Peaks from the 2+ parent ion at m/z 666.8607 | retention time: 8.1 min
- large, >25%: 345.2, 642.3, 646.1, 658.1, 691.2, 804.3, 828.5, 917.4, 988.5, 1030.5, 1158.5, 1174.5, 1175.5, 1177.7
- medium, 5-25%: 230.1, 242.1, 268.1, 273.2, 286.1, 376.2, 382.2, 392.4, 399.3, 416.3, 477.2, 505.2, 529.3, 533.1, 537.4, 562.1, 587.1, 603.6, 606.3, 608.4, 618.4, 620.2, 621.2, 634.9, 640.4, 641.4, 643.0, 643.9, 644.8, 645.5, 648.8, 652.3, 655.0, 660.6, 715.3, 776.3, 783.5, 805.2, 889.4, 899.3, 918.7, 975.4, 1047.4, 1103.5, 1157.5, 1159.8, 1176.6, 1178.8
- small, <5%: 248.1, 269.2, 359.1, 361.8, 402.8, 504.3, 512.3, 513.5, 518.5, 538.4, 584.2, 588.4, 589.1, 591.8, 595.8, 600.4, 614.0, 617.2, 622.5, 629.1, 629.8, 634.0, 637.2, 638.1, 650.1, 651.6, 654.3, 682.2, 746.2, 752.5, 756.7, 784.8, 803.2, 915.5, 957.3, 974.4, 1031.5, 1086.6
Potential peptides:
#1 (+229.16)-DC(+57.02)GELILQR, near certain, 99%
PTMs: a TMT 6/10/11-plex tag on the N-terminus and carbamidomethylation on C2 | Chemical formula: C53[13C]4H98N15[15N]O18S | Precursor mass error: -0.1 ppm | Bonds covered: 8 of 8 | Taxon: Mus musculus | Measured neutral mass: 1331.707 Da | Order not shown by the fragments: none
Peak assignments: 286.1 (y2-NH3), 345.2 (b1), 416.3 (y3), 477.2 (a2), 505.2 (b2), 529.3 (y4), 562.1 (b3), 642.3 (y5), 658.1 (precursor-H2O(2+)), 691.2 (b4), 776.3 (a5), 804.3 (b5), 805.2 (b5 isotope), 828.5 (y7), 889.4 (a6), 899.3 (b6-H2O), 917.4 (b6), 988.5 (y8), 1030.5 (b7), 1031.5 (b7 isotope), 1158.5 (b8)

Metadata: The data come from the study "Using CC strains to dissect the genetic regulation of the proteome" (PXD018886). Species of origin: Mus musculus. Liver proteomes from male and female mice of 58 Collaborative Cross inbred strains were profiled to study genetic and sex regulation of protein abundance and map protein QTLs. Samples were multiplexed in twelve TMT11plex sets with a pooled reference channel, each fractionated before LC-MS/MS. Sample details: material: liver; strain: Collaborative Cross inbred strains (mixed); mixed: 10 Collaborative Cross mice of both sexes plus pooled reference channel. Enzyme: trypsin. These are CID spectra acquired on Orbitrap Fusion Lumos. Low-resolution MS/MS; allow 0.5 m/z on fragment masses.